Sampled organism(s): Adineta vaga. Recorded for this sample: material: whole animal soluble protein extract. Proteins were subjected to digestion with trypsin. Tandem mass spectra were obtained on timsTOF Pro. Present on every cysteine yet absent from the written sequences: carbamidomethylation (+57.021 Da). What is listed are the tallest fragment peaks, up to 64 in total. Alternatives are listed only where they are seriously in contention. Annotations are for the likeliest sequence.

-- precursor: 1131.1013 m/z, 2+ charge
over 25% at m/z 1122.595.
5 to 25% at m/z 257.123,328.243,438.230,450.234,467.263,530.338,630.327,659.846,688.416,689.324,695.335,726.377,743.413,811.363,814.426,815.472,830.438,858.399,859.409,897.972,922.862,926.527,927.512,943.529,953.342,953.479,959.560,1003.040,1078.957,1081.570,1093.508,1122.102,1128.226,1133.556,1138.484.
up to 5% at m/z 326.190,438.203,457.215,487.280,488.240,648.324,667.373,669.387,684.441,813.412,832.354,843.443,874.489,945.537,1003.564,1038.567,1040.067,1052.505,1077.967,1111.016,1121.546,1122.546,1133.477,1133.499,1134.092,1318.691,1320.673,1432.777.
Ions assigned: y3 at 438.23; y6 at 695.34; y7 at 858.40; y11 at 1318.69; y11++ at 659.85; y15++ at 897.97; y17++ at 1003.04; y18++ at 1038.57; b3 at 257.12; b5 at 467.26; b6 at 630.33; b7 at 743.41; b8 at 830.44; b9 at 943.53; y8-H2O at 953.48; b5-NH3 at 450.23; b7-NH3 at 726.38; b8-NH3 at 813.41; parent-H2O++ at 1122.10; parent-NH3++ at 1122.60
Match: QGAPIYISLPHLLYAADQYK (prob. 0.99)
PTMs: none
Monoisotopic mass: 2260.1892 Da
Mass error: -0.5 ppm
Intensity explained: 53%
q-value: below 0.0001
Stretches of unproven order: Q1-G2, P4-I5, P10-L13, A15-D17, Q18-K20